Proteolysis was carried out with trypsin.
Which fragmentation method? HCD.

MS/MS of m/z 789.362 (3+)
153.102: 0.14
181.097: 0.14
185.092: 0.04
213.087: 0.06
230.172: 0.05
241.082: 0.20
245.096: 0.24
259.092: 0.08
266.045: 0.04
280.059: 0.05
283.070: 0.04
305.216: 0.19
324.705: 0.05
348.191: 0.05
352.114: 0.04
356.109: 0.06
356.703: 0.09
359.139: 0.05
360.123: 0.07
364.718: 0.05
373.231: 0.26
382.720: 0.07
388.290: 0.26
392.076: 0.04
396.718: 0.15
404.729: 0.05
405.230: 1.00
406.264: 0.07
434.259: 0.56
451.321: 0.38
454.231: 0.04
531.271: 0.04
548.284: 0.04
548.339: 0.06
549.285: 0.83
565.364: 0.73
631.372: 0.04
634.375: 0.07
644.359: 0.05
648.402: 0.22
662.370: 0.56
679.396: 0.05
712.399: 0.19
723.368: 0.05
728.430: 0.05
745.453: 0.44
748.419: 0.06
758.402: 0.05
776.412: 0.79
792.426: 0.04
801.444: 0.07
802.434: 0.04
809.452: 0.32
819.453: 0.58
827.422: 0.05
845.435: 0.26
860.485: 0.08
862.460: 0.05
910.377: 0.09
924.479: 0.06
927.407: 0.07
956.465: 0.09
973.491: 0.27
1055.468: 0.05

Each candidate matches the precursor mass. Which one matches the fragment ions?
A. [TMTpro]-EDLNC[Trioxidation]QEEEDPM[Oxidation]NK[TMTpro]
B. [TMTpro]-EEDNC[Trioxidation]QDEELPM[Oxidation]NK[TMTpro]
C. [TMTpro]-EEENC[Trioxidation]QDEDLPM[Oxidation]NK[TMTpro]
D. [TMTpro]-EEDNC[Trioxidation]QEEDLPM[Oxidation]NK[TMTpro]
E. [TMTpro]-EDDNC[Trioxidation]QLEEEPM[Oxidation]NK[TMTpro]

Answer A: [TMTpro]-EDLNC[Trioxidation]QEEEDPM[Oxidation]NK[TMTpro]. Matches (b and y ions) = 13 for A, 7 for B, 7 for C, 7 for D and 8 for E.

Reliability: 90%
Marked peaks: 451.321 y1 | 565.364 y2 | 712.399 y3 | 356.703 y3++ | 809.452 y4 | 405.230 y4++ | 924.479 y5 | 434.259 b1 | 549.285 b2 | 662.370 b3 | 776.412 b4 | 927.407 b5 | 1055.468 b6 | 548.339 y2-NH3 | 648.402 y3-CH4SO | 324.705 y3-CH4SO++ | 348.191 y3-NH3++ | 745.453 y4-CH4SO | 792.426 y4-NH3 | 373.231 y4-CH4SO++ | 396.718 y4-NH3++ | 860.485 y5-CH4SO | 454.231 y5-NH3++ | 531.271 b2-H2O | 644.359 b3-H2O | 758.402 b4-H2O | 910.377 b5-NH3 | 406.264 a1 | 634.375 a3 | 748.419 a4 | 185.092 int. DP-CO | 213.087 int. DP | 241.082 int. EE-H2O | 245.096 int. PM[Oxidation] | 259.092 int. EE | 266.045 int. NC[Trioxidation] | 280.059 int. C[Trioxidation]Q | 359.139 int. PM[Oxidation]N | 360.123 int. DPM[Oxidation] | 305.216 cleaved tag